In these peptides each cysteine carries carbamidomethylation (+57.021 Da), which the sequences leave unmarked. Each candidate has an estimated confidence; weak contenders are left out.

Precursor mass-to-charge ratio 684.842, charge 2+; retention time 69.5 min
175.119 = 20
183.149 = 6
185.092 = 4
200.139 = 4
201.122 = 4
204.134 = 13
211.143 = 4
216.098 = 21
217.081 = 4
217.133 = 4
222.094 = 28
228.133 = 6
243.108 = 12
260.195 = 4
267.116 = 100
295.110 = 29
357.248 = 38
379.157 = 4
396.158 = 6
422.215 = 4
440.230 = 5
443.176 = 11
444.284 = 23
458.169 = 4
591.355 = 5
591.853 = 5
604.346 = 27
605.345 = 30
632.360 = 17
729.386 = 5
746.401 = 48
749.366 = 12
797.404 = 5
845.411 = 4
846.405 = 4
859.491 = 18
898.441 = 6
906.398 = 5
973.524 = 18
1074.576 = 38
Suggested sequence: MYTNINSTSPLK, confident
PTMs: none | Monoisotopic mass: 1367.6755 Da | Matched intensity: 64% | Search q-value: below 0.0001 | Protein: Methyltransferase (SPO2750, Q5LPU9) | Position in protein: 232-243 | Observed mass: 1367.669 Da | Order not fixed by the main ion series: M1-Y2, S7-T8, L11-K12
Marked peaks: 260.20 -> y2 | 357.25 -> y3 | 444.28 -> y4 | 632.36 -> y6 | 746.40 -> y7 | 859.49 -> y8 | 973.52 -> y9 | 1074.58 -> y10 | 295.11 -> b2 | 396.16 -> b3 | 267.12 -> a2 | 183.15 -> internal PL-CO | 185.09 -> internal SP | 200.14 -> internal NI-CO | 211.14 -> internal PL | 216.10 -> internal TN | 228.13 -> internal NI | 379.16 -> internal YTN

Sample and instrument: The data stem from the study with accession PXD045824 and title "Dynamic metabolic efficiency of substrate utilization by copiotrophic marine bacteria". The study's record names Alteromonas macleodii and Ruegeria pomeroyi DSS-3. Experimental condition: strain: DSS-3; material: cells; medium: acetate. enzyme=trypsin. These spectra were measured on Orbitrap Fusion.